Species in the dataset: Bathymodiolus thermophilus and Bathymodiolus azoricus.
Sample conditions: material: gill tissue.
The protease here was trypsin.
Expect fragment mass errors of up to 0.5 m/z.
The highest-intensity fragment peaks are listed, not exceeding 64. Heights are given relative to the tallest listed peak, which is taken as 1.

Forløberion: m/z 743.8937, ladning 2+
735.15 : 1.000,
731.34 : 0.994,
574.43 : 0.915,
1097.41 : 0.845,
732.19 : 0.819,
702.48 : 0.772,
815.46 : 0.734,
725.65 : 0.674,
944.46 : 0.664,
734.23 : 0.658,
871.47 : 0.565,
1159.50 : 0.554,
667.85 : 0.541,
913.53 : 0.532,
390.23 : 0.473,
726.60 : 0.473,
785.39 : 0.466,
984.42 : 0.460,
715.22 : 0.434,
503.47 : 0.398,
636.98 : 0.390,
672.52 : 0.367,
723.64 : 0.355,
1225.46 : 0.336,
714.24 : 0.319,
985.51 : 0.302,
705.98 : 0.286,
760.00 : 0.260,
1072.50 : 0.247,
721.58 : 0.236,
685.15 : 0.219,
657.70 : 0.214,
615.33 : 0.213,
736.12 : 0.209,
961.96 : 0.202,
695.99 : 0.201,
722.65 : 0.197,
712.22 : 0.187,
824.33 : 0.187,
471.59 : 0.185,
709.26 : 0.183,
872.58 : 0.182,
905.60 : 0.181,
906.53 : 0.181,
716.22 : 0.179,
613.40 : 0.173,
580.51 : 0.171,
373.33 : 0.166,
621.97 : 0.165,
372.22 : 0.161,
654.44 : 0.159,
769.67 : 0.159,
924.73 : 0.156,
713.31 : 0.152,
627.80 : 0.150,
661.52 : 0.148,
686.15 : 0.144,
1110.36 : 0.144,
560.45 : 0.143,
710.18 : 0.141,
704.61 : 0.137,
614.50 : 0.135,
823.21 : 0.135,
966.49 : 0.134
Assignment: VDISQEIQALQDK
Probability correct: 99%
Calculated mass: 1485.7675 Da; Error: +3.6 ppm; Matched intensity: 44%; Bonds covered: 10 of 12; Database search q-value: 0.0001; Precursor neutral mass: 1485.773 Da; Residues the ladder does not order: V1-D2, D12-K13
Marked peaks:
- y3, 390.23
- y4, 503.47
- y5, 574.43
- y6, 702.48
- y7, 815.46
- y8, 944.46
- y9, 1072.50
- y10, 1159.50
- y10++, 580.51
- y11++, 636.98
- b7, 785.39
- b8, 913.53
- b9, 984.42
- b10, 1097.41
- b11, 1225.46
- y3-H2O, 372.22
- b6-H2O, 654.44
- b9-H2O, 966.49
- parent-H2O++, 735.15
- b9 13C, 985.51